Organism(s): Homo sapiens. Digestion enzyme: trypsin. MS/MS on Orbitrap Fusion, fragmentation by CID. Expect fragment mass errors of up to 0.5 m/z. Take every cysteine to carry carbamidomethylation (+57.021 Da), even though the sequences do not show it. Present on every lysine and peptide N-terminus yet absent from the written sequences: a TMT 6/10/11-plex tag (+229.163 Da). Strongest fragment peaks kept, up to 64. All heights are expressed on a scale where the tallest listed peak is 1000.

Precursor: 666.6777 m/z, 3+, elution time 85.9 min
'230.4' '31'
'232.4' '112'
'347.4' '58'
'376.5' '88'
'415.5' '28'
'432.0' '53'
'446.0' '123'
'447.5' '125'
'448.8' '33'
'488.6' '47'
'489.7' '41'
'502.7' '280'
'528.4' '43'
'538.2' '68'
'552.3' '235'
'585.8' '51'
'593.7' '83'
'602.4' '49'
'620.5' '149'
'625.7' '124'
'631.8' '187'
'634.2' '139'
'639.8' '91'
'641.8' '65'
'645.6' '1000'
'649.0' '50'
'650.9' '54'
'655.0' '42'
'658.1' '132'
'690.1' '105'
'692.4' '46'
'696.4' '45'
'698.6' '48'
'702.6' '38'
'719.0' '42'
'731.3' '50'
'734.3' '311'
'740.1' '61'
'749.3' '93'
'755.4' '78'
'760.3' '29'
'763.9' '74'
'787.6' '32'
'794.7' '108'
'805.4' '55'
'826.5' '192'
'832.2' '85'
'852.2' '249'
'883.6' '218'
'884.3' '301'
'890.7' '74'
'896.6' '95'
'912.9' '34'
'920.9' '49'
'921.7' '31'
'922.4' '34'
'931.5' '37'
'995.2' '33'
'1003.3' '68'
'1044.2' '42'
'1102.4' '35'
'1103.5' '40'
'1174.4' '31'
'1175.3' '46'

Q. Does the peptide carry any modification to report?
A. Yes. Modification entry: oxidation on M8.

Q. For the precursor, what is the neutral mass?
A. Evaluating 3 × (m/z − 1.00728) gives 1997.011 Da.

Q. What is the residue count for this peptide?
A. 15 residues.

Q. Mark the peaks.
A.
232.4	y2 +GR
347.4	y3 +D
620.5	y6 +GTD
896.6	y8 +M[+15.9949]E
448.8	y8++
890.7	b5
446.0	b5++
502.7	b6++ +L
552.3	b7++ +V
625.7	b8++ +M[+15.9949]
690.1	b9++ +E
826.5	b12++ +GTD
884.3	b13++ +D
912.9	b14++ +G
749.3	y7 or y13++

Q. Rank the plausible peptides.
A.
1. RDYLLLVM[+15.9949]EGTDDGR - 99%

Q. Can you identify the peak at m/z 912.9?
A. m/z: 912.9 | Ion: b14++ | Description: the first 14 residues (RDYLLLVMEGTDDG), charge 2+